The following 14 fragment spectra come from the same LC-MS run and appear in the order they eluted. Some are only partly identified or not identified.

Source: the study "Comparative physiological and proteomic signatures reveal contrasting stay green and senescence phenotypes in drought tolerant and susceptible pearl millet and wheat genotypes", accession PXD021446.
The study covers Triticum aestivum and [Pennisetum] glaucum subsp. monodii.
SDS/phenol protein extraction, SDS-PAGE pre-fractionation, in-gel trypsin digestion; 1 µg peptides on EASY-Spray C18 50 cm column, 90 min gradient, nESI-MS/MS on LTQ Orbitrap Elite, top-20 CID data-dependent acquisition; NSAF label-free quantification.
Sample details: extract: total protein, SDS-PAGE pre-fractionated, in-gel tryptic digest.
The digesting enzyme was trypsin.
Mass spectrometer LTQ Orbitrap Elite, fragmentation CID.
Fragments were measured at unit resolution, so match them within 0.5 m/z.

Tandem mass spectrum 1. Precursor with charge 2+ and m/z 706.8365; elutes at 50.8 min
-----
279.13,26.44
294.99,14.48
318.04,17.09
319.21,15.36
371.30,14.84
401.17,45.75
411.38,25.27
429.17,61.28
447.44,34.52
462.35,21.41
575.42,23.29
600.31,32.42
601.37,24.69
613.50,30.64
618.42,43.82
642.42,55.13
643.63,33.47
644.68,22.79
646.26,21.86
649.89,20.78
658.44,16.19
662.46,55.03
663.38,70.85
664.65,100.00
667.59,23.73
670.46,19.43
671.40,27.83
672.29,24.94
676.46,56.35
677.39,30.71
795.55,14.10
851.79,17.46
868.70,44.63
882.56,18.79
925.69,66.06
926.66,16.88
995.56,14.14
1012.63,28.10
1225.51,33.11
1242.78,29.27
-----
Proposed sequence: AVDDSGYSK[+43.0058]QTAK
Estimated confidence: probable, 85%
Mods: carbamylation on K9 | Cleavages seen: 7 of 12
Explained peaks: y8 at 925.69, b4 at 401.17, y7 at 868.70, y5 at 618.42, y4 at 447.44, y11 at 1242.78, y9 at 1012.63, y12^2+ at 671.40, y8 iso1 at 926.66, y9-NH3 at 995.56, b8 at 795.55

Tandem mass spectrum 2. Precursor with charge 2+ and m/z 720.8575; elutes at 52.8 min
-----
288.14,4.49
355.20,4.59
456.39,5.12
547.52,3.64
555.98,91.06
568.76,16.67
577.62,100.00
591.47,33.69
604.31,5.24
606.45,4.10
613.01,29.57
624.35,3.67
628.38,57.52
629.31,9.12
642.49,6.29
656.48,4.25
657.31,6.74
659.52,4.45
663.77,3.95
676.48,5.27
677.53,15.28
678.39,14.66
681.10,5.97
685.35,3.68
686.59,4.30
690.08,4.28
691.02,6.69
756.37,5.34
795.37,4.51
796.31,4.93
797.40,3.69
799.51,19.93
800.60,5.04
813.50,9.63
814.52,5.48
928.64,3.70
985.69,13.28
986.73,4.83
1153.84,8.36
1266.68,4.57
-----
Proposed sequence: SEAPAGEK[+43.0058]PEQVR
Estimated confidence: probable, 90%
Mods: carbamylation on K8 | Cleavages seen: 8 of 12
Explained peaks: y10^2+ at 577.62, y5 at 628.38, y11^2+ at 613.01, y6 at 799.51, y10-H2O^2+ at 568.76, y12^2+ at 677.53, y8 at 985.69, b8 at 813.50, y5 iso1 at 629.31, y10 at 1153.84, b7 at 642.49, b8 iso1 at 814.52, b5 at 456.39, y6 iso1 at 800.60, y8 iso1 at 986.73, b12 at 1266.68, b3 at 288.14, y7 at 928.64, b7-H2O at 624.35

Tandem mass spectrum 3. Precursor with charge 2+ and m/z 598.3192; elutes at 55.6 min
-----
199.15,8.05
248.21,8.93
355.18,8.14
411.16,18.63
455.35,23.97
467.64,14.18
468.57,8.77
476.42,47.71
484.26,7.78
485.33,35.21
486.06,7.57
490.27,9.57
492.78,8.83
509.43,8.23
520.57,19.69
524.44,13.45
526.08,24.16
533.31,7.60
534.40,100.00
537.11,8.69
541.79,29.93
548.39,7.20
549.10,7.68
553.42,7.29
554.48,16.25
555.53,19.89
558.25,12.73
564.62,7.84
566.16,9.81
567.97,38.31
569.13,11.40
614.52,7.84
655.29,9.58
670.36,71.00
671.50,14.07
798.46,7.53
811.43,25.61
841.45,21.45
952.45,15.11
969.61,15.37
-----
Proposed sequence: ILQK[+43.0058]GSDYTK
Estimated confidence: probable, 90%
Mods: carbamylation on K4 | Cleavages seen: 6 of 9
Explained peaks: y6 at 670.36, y8-H2O^2+ at 476.42, y8^2+ at 485.33, y9^2+ at 541.79, y4 or b4 at 526.08, y7 at 841.45, y3 at 411.16, y8 at 969.61, y8-NH3 at 952.45, y6 iso1 at 671.50, y2 at 248.21, b4-NH3 at 509.43, b3 at 355.18, a2 at 199.15

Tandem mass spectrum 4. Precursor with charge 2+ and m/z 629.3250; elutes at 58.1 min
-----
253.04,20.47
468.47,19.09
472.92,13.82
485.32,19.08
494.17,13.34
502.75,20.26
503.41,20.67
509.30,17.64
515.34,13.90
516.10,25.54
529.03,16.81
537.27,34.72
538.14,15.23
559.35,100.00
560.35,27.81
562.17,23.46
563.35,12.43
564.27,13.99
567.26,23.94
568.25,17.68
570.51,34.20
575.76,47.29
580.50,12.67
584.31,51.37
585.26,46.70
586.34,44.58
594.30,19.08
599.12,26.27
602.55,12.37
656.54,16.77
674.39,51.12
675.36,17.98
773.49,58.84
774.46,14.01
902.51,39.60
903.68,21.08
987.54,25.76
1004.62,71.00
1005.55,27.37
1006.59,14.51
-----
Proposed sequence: LAK[+43.0058]EVDPTGER
Estimated confidence: probable, 85%
Mods: carbamylation on K3 | Cleavages seen: 5 of 10
Explained peaks: y5 at 559.35, y7 at 773.49, b5 at 584.31, y6 at 674.39, y8 at 902.51, y9^2+ at 537.27, y5 iso1 at 560.35, y8 iso1 at 903.68, b4 at 485.32, y6 iso1 at 675.36, y7 iso1 at 774.46

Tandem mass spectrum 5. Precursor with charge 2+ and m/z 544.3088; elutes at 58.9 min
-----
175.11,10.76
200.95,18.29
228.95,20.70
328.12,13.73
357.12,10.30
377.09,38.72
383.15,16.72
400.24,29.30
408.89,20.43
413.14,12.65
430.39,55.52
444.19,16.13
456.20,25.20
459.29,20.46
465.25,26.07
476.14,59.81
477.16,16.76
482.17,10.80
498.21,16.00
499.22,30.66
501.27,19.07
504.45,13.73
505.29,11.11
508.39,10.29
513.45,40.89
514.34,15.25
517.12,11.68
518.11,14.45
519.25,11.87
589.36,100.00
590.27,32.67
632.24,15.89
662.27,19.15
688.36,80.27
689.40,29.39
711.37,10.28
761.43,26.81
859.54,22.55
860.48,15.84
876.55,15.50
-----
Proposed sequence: VEK[+43.0058]VIVSDR
Estimated confidence: probable, 90%
Mods: carbamylation on K3 | Cleavages seen: 6 of 8
Explained peaks: y5 at 589.36, y6 at 688.36, y4 at 476.14, y7^2+ at 430.39, y3 at 377.09, y5 iso1 at 590.27, b4 at 499.22, y6 iso1 at 689.40, b3 at 400.24, y7 at 859.54, b2 at 228.95, a2 at 200.95, y4 iso1 at 477.16, b3-NH3 at 383.15, y7 iso1 at 860.48, b4-NH3 at 482.17, y1 at 175.11, b6 at 711.37

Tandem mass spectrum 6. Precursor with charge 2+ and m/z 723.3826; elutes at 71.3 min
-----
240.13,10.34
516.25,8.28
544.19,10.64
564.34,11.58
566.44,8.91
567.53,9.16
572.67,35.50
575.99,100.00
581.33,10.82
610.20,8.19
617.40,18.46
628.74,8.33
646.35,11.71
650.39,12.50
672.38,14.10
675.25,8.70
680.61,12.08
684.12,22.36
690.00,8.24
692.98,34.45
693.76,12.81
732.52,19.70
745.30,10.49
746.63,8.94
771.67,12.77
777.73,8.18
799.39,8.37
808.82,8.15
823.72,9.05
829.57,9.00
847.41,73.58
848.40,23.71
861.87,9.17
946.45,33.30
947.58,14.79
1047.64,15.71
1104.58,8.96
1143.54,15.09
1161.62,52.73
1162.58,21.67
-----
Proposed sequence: K[+43.0058]LGGTVDDTELVR
Estimated confidence: favoured, 70%
Competing matches: [+43.0058]-KLGGTVDDTELVR (outside chance, 15%)
The site of the modification is ambiguous.
Explained peaks, taking the likeliest candidate: y7 at 847.41, y11 at 1161.62, y8 at 946.45, y7 iso1 at 848.40, y11 iso1 at 1162.58, y6 at 732.52, y5 at 617.40, y9 at 1047.64, y11-H2O at 1143.54, y8 iso1 at 947.58, b6-H2O or y11^2+ at 581.33, b8 at 829.57, y10 at 1104.58, y4 at 516.25

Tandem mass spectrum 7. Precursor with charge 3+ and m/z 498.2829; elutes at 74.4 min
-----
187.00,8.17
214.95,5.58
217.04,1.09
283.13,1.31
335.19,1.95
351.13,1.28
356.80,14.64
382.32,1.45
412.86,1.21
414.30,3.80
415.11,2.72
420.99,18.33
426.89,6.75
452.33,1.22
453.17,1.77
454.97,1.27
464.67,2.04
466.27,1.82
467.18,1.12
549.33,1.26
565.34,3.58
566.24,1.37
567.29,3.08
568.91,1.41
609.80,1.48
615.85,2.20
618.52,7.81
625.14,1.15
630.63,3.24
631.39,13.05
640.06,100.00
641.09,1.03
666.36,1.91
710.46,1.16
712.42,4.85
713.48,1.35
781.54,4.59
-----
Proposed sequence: TLPGPVTDPSK[+43.0058]LPK
Estimated confidence: favoured, 80%
Explained peaks: y12^2+ at 640.06, y12-H2O^3+ at 420.99, y6^2+ at 356.80, a2 at 187.00, b2 at 214.95, y6 at 712.42, b8 at 781.54, y7^2+ at 414.30, b6 at 565.34, b6 iso1 at 566.24, y6 iso1 at 713.48

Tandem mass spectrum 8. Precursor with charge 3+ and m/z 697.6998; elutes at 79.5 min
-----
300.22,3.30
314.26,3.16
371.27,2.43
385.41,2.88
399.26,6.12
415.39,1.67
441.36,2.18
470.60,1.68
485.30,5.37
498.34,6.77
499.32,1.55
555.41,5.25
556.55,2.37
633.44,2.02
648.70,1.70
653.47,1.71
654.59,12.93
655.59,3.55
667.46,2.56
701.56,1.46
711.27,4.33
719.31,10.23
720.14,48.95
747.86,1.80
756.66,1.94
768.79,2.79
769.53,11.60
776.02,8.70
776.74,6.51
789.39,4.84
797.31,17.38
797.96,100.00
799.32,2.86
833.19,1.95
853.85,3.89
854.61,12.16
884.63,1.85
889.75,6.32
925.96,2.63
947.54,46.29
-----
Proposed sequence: VVDALGVPIDGK[+43.0058]GALSDHER
Estimated confidence: outside chance, 35%
Explained peaks: y15^2+ at 797.31, b7 at 654.59, y13^2+ at 719.31, b5 at 498.34, y17^2+ at 889.75, b6 at 555.41, b7 iso1 at 655.59, b3 at 314.26, b4 at 385.41, b6 iso1 at 556.55, y3 at 441.36, b5 iso1 at 499.32

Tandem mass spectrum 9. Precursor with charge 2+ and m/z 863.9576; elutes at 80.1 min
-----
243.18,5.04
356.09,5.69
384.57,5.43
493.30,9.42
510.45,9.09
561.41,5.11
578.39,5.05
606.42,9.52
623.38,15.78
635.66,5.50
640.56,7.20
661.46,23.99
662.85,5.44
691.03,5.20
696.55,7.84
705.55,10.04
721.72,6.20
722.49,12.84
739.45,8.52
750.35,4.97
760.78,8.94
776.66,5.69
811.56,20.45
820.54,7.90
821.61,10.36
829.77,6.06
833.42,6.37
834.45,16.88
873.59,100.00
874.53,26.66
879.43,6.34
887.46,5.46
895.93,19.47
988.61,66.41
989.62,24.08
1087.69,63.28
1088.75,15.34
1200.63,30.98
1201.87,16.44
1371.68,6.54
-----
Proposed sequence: NAGLK[+43.0058]IVDPDTGASLGR
Estimated confidence: probable, 90%
Mods: carbamylation on K5 | Cleavages seen: 8 of 16
Explained peaks: y9 at 873.59, y10 at 988.61, y11 at 1087.69, y12 at 1200.63, y9 iso1 at 874.53, y10 iso1 at 989.62, y7 at 661.46, b6-NH3 at 623.38, y11 iso1 at 1088.75, b7-NH3 at 722.49, b5-NH3 at 510.45, b7 at 739.45, b6 at 640.56, y13 at 1371.68, b7-H2O at 721.72, b4 at 356.09, y8 at 776.66, b3 at 243.18

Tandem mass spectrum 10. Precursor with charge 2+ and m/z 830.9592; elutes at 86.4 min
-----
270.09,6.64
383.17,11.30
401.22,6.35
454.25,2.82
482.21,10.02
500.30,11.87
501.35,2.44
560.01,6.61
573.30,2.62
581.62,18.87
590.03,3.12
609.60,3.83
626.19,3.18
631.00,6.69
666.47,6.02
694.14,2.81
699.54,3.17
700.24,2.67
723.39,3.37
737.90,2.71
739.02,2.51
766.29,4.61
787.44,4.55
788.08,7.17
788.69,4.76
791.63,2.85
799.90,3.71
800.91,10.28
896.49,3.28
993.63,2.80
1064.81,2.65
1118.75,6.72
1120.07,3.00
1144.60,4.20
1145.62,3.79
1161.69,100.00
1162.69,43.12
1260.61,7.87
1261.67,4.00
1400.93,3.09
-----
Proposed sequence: DATLVPAK[+43.0058]GVQYLSR
Estimated confidence: uncertain, 45%
Explained peaks: y10 at 1161.69, y10 iso1 at 1162.69, y10^2+ at 581.62, b5 at 500.30, b4-H2O at 383.17, b5-H2O at 482.21, y11 at 1260.61, y11^2+ at 631.00, b3-H2O at 270.09, b4 at 401.22, y5 at 666.47, y10-NH3 at 1144.60, y11 iso1 at 1261.67, y10-NH3 iso1 at 1145.62, b9 at 896.49, y8 at 993.63, y13^2+ at 737.90, b5 iso1 at 501.35

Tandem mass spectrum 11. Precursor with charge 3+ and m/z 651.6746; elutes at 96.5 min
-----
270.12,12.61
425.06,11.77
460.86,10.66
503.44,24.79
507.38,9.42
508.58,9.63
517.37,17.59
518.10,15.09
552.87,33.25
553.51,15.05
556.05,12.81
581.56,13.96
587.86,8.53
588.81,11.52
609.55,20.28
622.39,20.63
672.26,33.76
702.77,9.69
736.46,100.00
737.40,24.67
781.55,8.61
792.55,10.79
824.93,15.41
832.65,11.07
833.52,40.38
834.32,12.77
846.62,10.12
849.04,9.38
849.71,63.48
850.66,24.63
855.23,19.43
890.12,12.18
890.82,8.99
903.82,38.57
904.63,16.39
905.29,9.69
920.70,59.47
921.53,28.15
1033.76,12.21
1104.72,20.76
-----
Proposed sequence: SSIFDAK[+43.0058]AGIALNDNFVK
Estimated confidence: favoured, 75%
Explained peaks: y6 at 736.46, y7 at 849.71, y8 at 920.70, y15^2+ at 833.52, b11^2+ at 552.87, y8 iso1 at 921.53, y6 iso1 at 737.40, y7 iso1 at 850.66, b11 at 1104.72, y5 at 622.39, b12^2+ at 609.55, b10^2+ or y9^2+ at 517.37, y11^2+ at 581.56, y9 or b10 at 1033.76, y16^2+ at 890.12, y7-NH3 at 832.65, b7 at 792.55, b9^2+ or y8^2+ at 460.86, b8-NH3 at 846.62, y13^2+ at 702.77, b10-H2O^2+ or y9-H2O^2+ at 508.58, y4 at 507.38

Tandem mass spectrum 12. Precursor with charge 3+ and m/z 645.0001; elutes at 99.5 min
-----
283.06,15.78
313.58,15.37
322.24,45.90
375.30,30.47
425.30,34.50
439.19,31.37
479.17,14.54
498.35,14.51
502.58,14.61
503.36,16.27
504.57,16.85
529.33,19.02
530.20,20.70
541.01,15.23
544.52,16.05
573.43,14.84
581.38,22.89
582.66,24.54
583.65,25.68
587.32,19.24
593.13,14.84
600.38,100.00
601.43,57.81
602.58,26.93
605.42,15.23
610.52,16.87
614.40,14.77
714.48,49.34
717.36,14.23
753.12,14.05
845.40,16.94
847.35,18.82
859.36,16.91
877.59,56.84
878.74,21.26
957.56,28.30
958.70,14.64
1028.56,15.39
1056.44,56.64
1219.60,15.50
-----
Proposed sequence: FYDVVFDAVYAPK[+43.0058]VTR
Estimated confidence: uncertain, 40%
Explained peaks: y7 at 877.59, b9 at 1056.44, y6 at 714.48, y5^2+ at 322.24, y7^2+ at 439.19, y3 at 375.30, b8 at 957.56, y7 iso1 at 878.74, b10^2+ at 610.52, y13^3+ at 503.36, b10 at 1219.60, b8 iso1 at 958.70, b8^2+ at 479.17

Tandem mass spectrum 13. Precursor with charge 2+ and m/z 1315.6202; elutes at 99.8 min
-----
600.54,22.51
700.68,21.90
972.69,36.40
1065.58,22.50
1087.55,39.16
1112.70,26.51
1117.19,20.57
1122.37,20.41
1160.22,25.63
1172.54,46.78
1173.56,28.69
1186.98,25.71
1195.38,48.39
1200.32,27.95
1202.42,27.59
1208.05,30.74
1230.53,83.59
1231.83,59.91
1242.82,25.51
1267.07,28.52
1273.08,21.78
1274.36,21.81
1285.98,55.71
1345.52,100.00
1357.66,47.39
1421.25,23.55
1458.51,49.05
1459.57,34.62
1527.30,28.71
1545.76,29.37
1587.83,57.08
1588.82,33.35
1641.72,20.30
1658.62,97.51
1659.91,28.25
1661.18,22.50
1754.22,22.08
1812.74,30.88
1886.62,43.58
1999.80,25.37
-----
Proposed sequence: VVIFGDLGK[+43.0058]AEIDGSNEYNDFER
Estimated confidence: uncertain, 40%
Explained peaks: y11 at 1345.52, y14 at 1658.62, y10 at 1230.53, y13 at 1587.83, y12 at 1458.51, b11 at 1172.54, y16 at 1886.62, b9 at 972.69, y12 iso1 at 1459.57, y13 iso1 at 1588.82, y20^2+ at 1160.22, y17 at 1999.80, b16-NH3 or y14-NH3 at 1641.72

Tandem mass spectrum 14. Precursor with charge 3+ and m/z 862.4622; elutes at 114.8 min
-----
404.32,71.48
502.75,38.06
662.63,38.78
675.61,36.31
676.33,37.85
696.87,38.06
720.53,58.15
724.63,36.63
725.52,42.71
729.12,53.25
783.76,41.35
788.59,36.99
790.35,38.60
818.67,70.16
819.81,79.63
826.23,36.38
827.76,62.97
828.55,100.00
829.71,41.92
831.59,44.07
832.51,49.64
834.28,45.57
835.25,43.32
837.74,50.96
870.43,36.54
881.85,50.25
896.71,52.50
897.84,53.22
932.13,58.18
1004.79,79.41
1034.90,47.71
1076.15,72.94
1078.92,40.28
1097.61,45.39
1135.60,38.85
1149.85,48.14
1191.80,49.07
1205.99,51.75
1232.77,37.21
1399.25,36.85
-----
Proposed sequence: unknown